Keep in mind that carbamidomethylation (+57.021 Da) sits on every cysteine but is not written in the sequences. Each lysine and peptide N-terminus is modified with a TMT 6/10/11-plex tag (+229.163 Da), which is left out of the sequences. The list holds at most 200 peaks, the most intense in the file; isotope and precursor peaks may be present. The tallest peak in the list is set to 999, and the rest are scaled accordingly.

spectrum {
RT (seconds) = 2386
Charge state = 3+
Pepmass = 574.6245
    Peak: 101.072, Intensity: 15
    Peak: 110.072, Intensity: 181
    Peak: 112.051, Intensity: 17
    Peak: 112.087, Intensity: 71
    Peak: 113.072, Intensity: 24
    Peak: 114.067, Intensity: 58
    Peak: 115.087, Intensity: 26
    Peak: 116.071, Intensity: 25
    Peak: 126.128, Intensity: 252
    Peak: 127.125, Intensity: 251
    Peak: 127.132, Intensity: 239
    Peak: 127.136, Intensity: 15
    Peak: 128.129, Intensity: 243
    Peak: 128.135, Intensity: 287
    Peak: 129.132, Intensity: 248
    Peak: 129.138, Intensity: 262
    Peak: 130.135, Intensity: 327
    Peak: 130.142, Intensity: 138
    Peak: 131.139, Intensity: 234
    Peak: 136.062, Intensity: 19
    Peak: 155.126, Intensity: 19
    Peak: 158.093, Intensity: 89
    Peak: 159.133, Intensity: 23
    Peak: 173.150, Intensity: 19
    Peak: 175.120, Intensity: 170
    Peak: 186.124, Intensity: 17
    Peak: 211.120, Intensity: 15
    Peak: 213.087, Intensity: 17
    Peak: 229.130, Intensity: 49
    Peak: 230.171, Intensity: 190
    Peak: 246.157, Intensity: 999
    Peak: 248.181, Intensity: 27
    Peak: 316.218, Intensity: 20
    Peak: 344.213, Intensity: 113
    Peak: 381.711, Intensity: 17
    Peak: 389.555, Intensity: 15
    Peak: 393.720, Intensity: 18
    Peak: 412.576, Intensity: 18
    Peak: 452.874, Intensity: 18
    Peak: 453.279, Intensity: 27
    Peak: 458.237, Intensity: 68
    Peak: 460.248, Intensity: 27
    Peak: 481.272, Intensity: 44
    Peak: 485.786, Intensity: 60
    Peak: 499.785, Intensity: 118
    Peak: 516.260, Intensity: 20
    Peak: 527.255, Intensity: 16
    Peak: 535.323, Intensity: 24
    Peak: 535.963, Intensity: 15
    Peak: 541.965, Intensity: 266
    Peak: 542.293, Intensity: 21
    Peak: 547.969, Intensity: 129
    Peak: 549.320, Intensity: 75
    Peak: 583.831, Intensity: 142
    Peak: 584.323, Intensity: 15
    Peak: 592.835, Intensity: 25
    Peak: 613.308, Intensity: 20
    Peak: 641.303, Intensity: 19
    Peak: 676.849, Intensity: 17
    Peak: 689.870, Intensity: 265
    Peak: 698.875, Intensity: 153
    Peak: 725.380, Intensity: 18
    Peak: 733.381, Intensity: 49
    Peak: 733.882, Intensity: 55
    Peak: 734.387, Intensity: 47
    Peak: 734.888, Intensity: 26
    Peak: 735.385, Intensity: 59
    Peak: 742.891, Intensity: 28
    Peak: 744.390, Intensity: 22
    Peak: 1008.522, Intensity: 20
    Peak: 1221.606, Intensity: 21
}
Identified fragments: 175.12 = y1, 246.16 = y2, 458.24 = y4, 344.21 = b1, 481.27 = b2, 641.30 = b3, 499.79 = b4^2, 549.32 = b5^2, 158.09 = y1-NH3, 229.13 = y2-NH3, 527.26 = y5-H3PO4, 583.83 = b6-H3PO4^2, 689.87 = b8-H3PO4^2, 316.22 = a1, 453.28 = a2, 613.31 = a3, 541.97 = parent-H3PO4^3, 213.09 = PD internal, 110.07 = immonium H, 112.09 = immonium R-NH3, 230.17 = whole tag, 126.13 = tag reporter, 127.13 = tag reporter, 127.13 = tag reporter, 127.14 = tag reporter, 128.13 = tag reporter, 128.14 = tag reporter, 129.13 = tag reporter, 129.14 = tag reporter, 130.14 = tag reporter, 130.14 = tag reporter, 131.14 = tag reporter
Suggested sequence: NHCKVS(+79.97)PDAR (99%)
Calculated mass: 1720.8486 Da
Precursor error: +1.8 ppm
Bonds covered: 8 of 9
Protein's organism: Mus musculus
Residues whose order the peaks leave open: P7-D8

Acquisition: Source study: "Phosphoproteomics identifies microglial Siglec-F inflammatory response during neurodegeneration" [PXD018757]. The specimen is from Mus musculus. Sample conditions: method: TMT labelled, phosphopeptide enrichment, LC-MS/MS. Digest: trypsin. Fragmented using HCD.